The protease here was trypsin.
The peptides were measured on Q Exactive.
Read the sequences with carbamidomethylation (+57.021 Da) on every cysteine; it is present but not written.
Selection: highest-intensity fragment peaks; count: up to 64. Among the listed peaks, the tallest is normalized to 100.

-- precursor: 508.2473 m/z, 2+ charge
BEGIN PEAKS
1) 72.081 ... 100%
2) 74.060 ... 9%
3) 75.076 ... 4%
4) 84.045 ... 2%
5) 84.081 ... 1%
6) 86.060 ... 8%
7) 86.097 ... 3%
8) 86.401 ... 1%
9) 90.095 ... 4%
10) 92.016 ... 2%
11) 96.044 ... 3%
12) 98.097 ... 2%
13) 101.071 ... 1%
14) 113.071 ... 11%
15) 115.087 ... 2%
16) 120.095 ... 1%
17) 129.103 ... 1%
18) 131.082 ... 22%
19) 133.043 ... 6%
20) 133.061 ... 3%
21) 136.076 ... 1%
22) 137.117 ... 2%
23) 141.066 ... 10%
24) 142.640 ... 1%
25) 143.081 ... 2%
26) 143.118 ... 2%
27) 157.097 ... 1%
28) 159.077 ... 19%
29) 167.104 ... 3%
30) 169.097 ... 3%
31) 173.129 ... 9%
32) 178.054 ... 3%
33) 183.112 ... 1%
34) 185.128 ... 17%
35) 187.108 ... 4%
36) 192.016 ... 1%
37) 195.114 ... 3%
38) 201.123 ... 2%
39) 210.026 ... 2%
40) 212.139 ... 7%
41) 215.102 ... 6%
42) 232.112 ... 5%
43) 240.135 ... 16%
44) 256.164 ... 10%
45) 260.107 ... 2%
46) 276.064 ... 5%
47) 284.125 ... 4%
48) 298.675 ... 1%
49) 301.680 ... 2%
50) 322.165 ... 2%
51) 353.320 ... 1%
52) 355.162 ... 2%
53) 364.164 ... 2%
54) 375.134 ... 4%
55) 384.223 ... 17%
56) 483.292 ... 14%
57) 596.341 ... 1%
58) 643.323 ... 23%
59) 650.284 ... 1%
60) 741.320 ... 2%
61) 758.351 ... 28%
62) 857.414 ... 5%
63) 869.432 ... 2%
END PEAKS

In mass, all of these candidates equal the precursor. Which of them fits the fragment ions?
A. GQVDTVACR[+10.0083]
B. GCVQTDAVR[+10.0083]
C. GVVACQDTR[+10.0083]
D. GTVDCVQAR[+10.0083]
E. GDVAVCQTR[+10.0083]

GTVDCVQAR[+10.0083] (D). The matched b and y ions number 1 for A, 1 for B, 3 for C, 9 for D and 1 for E.

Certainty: confident, 99%
Annotation: 72.081 imm. V, 758.351 y(6), 643.323 y(5), 131.082 a(2), 159.077 b(2), 185.128 y(1), 384.223 y(3), 240.135 b(3)-H2O, 483.292 y(4), 256.164 y(2), 141.066 b(2)-H2O, 74.060 imm. T, 173.129 int(TV-CO), 133.043 imm. C(cam), 215.102 int(VD), 276.064 int(DC), 857.414 y(7), 232.112 int(CV-CO), 187.108 int(VD-CO), 375.134 int(VDC), 201.123 int(TV), 322.165 y(5)^2, 84.045 imm. Q-NH3, 741.320 y(6)-NH3, 355.162 b(4)-H2O, 260.107 int(CV), 101.071 imm. Q, 183.112 int(TV-H2O)